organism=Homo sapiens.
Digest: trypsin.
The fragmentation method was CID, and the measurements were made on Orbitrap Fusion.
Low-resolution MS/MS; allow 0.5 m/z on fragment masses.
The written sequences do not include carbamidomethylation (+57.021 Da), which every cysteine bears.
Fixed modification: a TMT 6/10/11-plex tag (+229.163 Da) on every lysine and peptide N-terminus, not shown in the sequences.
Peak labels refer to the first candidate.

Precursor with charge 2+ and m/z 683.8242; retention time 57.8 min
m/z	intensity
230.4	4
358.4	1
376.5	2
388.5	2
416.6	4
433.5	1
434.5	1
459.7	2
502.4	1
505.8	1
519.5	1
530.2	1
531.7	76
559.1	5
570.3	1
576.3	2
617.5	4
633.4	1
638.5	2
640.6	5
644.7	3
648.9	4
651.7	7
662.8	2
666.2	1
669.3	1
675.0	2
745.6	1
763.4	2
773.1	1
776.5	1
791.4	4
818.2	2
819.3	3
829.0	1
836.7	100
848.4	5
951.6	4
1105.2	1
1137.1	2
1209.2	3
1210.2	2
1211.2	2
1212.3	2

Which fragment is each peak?
y(5) 576.3
y(7) 836.7
y(8) 951.6
b(1) 416.6
b(2) 531.7
b(4) 791.4
b(5) 848.4

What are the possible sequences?
WDPYGPCSR
Estimated probability: 0.99